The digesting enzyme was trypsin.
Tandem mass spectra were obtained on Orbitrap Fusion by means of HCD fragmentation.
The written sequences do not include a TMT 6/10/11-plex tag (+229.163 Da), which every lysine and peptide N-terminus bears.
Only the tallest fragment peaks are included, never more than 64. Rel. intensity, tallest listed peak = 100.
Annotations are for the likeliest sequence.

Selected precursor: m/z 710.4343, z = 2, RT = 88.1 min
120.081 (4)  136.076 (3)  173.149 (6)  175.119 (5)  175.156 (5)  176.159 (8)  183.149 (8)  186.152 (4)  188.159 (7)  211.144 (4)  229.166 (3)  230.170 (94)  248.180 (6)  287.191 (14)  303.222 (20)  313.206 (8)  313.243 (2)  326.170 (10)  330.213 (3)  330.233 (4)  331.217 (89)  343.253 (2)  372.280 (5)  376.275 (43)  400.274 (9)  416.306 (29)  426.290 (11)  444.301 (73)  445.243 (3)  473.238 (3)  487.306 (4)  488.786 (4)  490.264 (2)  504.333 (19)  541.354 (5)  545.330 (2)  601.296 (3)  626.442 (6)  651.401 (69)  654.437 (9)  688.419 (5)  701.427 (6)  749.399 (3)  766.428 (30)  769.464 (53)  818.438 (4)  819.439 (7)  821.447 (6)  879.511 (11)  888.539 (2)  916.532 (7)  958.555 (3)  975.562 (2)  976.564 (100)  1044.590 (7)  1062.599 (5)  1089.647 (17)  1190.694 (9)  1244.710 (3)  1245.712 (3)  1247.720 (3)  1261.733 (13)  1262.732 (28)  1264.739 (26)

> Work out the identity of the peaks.
376.275 y1 +K
504.333 y2 +Q
651.401 y3 +F
766.428 y4 +D
879.511 y5 +I
976.564 y6 +P
488.786 y6^2
1089.647 y7 +L
545.330 y7^2
331.217 b1 +T
444.301 b2 +L
541.354 b3 +P
654.437 b4 +I
769.464 b5 +D
916.532 b6 +F
1044.590 b7 +Q
487.306 y2-17
749.399 y4-17
958.555 y6-18
426.290 b2-18
303.222 a1
416.306 a2
626.442 a4
888.539 a6
701.427 precursor-18^2
183.149 int LP-28
211.144 int LP
326.170 int PID
473.238 int PIDF
601.296 int PIDFQ
120.081 immonium F
230.170 tag ion

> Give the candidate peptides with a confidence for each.
TLPIDFQK
Match probability: 0.99

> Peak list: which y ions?
y1, y2, y3, y4, y5, y6 and y7.

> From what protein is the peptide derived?
Phosphatidylinositol 3,4,5-trisphosphate 3-phosphatase and dual-specificity protein phosphatase PTEN (Pten, Q7KMQ6), residues 242 to 249.

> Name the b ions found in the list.
b1, b2, b3, b4, b5, b6 and b7.

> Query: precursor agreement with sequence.
With a calculated m/z of 710.4342, the error comes to +0.1 ppm.